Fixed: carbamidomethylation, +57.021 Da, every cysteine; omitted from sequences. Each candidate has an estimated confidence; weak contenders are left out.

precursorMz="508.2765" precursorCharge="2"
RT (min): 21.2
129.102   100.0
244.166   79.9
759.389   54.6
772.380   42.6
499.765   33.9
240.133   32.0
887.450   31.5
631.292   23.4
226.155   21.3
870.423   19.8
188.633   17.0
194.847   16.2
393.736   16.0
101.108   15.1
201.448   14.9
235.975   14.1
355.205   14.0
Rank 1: KQKEEEPK (0.99)
Modifications: none
Bonds covered: 4 of 7
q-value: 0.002
Stretches of unproven order: P7-K8
Identified fragments:
y2+ 244.166
y5+ 631.292
y6+ 759.389
y7+ 887.450
b6+ 772.380
y1-H2O+ 129.102
y2-H2O+ 226.155
y7-NH3+ 870.423
b2-NH3+ 240.133
a1+ 101.108
precursor-NH3++ 499.765

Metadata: enzyme=trypsin. Fragmentation by HCD; spectra measured on Q Exactive.